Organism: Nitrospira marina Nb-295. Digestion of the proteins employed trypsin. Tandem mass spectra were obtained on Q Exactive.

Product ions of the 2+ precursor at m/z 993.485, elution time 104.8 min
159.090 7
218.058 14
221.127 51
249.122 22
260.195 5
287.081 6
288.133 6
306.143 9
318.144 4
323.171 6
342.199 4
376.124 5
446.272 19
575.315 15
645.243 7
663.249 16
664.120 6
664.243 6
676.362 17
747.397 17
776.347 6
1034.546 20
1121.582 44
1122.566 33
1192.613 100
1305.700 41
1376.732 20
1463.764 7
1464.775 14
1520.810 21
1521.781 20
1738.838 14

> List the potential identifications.
TFGC(+57.02)GSAIASSSLATEWLK, probability 0.99

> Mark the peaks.
1192.613  y11
221.127  a2
1121.582  y10
1305.700  y12
249.122  b2
1034.546  y9
1376.732  y13
446.272  y3
747.397  y6
676.362  y5
663.249  b7-H2O
575.315  y4
218.058  int. GC(+57.02)
306.143  b3
1463.764  y14
159.090  immonium W
288.133  b3-H2O
260.195  y2
376.124  int. C(+57.02)GSA

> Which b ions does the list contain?
b2 and b3.

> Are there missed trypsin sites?
Missed sites: 0.

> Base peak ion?
m/z: 1192.613 | Ion: y11 | Description: the last 11 residues (ASSSLATEWLK), charge 1+